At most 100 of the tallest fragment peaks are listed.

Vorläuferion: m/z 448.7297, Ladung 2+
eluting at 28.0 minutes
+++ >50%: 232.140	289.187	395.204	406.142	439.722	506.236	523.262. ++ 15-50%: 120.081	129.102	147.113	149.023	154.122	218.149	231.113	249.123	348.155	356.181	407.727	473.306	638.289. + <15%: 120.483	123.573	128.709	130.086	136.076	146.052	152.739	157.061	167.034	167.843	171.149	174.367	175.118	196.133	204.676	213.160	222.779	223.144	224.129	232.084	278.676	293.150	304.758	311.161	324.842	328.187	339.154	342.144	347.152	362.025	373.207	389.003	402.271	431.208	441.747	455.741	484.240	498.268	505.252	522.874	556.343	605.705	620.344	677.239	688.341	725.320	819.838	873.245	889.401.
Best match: EFM[Oxidation]AIAAK
Estimated confidence: 0.99
Modifications: oxidation on M3; Elemental formula: C40H65N9O12S; Share of listed intensity explained: 35%; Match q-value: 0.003; Source protein: Phosphoserine aminotransferase (serC, A0A2K8UC07); Protein positions: 45-52
Identified fragments:
406.142  b3-H2O
439.722  precursor-H2O^2
289.187  y3
473.306  y5
147.113  y1
249.123  a2
120.081  Imm-F
218.149  y2
129.102  y1-H2O
402.271  y4
556.343  y6-CH4SO
620.344  y6
130.086  y1-NH3

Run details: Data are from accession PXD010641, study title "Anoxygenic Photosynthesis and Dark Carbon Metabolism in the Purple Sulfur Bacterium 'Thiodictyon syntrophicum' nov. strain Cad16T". The sample under study is from Candidatus Thiodictyon syntrophicum str. Cad16. Recorded for this sample: strain: Cad16T; genome: GCA_002813775.1; material: cells from in situ dialysis bag culture; medium: autotrophic Pfennig's medium II; setting: Lake Cadagno chemocline, in situ. Digestion protease: trypsin. Which instrument and fragmentation? Q Exactive and HCD.